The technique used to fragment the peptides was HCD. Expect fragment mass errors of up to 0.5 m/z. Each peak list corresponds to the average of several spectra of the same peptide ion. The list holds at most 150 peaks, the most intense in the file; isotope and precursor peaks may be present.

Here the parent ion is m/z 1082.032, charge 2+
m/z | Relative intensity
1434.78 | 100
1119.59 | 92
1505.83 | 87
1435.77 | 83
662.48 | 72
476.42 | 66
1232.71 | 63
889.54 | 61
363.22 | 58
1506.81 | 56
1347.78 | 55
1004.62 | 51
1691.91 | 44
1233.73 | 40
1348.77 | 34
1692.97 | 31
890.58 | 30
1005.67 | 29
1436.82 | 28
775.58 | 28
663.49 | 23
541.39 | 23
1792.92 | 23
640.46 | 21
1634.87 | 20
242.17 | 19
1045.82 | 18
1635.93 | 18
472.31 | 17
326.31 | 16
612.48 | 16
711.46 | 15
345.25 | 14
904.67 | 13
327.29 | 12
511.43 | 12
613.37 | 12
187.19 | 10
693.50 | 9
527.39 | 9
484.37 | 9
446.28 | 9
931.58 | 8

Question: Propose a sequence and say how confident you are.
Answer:
- VLGTTGEASDIDDNLWLTSR [confident]

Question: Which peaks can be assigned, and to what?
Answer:
y3: 363.22
y4: 476.42
y5: 662.48
y6: 775.58
y7: 889.54
y8: 1004.62
y9: 1119.59
y10: 1232.71
y11: 1347.78
y12: 1434.78
y13: 1505.83
y14: 1634.87
y15: 1691.91
y16: 1792.92
b5: 472.31
b10: 931.58
y3-H2O: 345.25
b6-H2O: 511.43
b7-H2O: 640.46
b8-H2O: 711.46
a3: 242.17
y5 13C: 663.49
y7 13C: 890.58
y8 13C: 1005.67
y10 13C: 1233.73
y11 13C: 1348.77
y12 13C: 1435.77
y13 13C: 1506.81
y14 13C: 1635.93
y15 13C: 1692.97